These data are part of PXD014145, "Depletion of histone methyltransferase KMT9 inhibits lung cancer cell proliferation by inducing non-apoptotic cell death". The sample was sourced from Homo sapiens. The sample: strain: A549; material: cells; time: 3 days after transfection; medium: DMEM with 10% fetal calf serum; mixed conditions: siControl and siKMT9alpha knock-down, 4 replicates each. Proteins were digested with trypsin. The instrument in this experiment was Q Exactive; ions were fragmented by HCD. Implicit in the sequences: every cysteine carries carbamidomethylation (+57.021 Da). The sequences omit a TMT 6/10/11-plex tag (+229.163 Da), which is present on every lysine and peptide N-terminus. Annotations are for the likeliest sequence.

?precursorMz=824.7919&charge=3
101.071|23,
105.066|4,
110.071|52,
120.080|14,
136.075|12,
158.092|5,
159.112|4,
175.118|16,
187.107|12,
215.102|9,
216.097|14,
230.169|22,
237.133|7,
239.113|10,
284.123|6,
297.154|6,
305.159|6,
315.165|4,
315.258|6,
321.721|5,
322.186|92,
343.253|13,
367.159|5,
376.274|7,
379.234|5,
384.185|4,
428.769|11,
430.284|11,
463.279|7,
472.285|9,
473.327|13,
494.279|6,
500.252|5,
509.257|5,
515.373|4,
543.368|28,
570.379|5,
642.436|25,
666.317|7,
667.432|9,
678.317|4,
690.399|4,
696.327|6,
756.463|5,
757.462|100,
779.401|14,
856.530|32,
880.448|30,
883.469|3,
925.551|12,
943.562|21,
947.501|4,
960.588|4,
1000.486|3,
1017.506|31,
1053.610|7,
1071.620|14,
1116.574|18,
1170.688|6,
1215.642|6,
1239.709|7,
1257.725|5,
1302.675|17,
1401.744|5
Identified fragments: 101.071 (immonium Q); 110.071 (immonium H); 120.080 (immonium F); 158.092 (y(1)-NH3); 159.112 (internal-VS-CO); 175.118 (y(1)); 187.107 (internal-VS); 215.102 (internal-VD); 216.097 (internal-SQ); 230.169 (whole tag); 237.133 (internal-VH); 239.113 (internal-HT); 297.154 (internal-VSQ-H2O); 305.159 (y(2)-NH3); 315.165 (internal-VSQ); 315.258 (a(1)); 322.186 (y(2)); 343.253 (b(1)); 430.284 (b(2)); 500.252 (y(8)-H2O^2+); 509.257 (y(8)^2+); 515.373 (a(3)); 543.368 (b(3)); 642.436 (b(4)); 666.317 (y(5)); 757.462 (b(5)); 779.401 (y(6)); 856.530 (b(6)); 880.448 (y(7)); 925.551 (b(7)-H2O); 943.562 (b(7)); 1000.486 (y(8)-NH3); 1017.506 (y(8)); 1053.610 (b(8)-H2O); 1071.620 (b(8)); 1116.574 (y(9)); 1170.688 (b(9)); 1215.642 (y(10)); 1239.709 (b(10)-H2O); 1257.725 (b(10)); 1302.675 (y(11)); 1401.744 (y(12))
Match: LSLVDVSQVSVVHTLQTDFR
ID confidence: near certain, 99%
Chemical formula: C107[13C]4H183N28[15N]O34
Precursor mass error: -1.9 ppm
Intensity explained: 84%
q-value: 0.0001
From protein: SPRY domain-containing protein 4 (SPRYD4, Q8WW59)
Protein positions: 162-181
Order taken from the database: Q16-D18